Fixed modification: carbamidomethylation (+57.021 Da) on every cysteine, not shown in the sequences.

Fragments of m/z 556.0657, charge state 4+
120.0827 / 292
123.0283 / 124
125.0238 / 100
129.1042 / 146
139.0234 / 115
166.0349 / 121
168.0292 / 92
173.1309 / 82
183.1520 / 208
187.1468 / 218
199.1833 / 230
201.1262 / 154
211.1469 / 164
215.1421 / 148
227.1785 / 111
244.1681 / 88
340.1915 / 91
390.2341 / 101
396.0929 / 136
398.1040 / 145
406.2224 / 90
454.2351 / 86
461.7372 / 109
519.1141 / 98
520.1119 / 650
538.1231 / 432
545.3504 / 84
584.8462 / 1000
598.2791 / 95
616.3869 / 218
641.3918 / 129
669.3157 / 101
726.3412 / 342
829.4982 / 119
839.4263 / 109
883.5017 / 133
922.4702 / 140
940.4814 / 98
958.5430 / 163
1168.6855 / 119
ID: FGGHAGAAGLTLPLENVAELRK
How sure: probable
Precursor error: +14.5 ppm; Backbone bonds with an ion: 10 of 21; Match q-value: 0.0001; Protein match: Single-stranded-DNA-specific exonuclease RecJ (recJ, A0A291KE20); Measured neutral mass: 2220.234 Da
Annotation: 120.0827: Imm-F, 129.1042: y1-18, 183.1520: internal LP-28, 187.1468: internal LT-28, 211.1469: internal LP, 215.1421: internal LT, 340.1915: internal PLE, 390.2341: y10^3, 454.2351: internal PLEN, 461.7372: b11-18^2, 545.3504: y4, 584.8462: y10^2, 598.2791: b7, 616.3869: y5, 641.3918: y11^2, 669.3157: b8, 726.3412: b9, 829.4982: y7, 839.4263: b10, 922.4702: b11-18, 940.4814: b11, 958.5430: y8, 1168.6855: y10

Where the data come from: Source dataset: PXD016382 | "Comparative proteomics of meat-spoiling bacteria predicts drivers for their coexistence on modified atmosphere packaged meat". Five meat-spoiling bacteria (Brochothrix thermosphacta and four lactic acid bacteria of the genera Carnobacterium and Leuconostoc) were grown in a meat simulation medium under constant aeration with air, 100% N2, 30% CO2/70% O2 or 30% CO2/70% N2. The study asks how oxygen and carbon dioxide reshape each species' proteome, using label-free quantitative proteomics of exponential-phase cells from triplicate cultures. The sample: material: bacterial cells; medium: meat simulation medium; time: exponential growth phase. Protease: trypsin. Instrument used: Q Exactive HF-X. Fragmentation used: HCD.